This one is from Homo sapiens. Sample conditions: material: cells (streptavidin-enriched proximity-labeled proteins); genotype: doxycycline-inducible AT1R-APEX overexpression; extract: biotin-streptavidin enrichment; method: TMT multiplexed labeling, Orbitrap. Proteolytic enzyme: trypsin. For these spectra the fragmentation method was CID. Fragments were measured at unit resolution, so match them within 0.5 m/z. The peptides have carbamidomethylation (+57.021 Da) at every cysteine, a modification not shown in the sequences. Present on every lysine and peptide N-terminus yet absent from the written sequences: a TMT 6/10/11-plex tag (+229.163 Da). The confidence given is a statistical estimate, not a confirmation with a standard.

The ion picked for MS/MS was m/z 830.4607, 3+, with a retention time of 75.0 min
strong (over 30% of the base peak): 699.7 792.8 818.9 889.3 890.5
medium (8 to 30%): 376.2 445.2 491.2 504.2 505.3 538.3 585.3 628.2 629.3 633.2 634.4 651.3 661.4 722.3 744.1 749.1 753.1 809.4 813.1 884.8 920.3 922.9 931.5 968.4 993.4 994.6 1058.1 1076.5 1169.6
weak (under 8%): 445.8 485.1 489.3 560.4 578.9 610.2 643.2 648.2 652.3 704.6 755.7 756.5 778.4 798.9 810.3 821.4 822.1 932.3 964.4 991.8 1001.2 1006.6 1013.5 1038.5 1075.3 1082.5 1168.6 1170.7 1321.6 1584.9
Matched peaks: 376.2 y1 +K | 491.2 y6²⁺ | 1038.5 y7 +G | 1321.6 y10 +PGE | 661.4 y10²⁺ | 968.4 b7 | 1168.6 b9 +LS | 633.2 b10²⁺ +P | 993.4 b17²⁺ | 821.4 b6-H2O | 585.3 b9²⁺ or a4
Peptide candidates:
#1 TGPQLLELSPGEGFSIQ[Deamidated]EK, 55%
#2 something else, 45%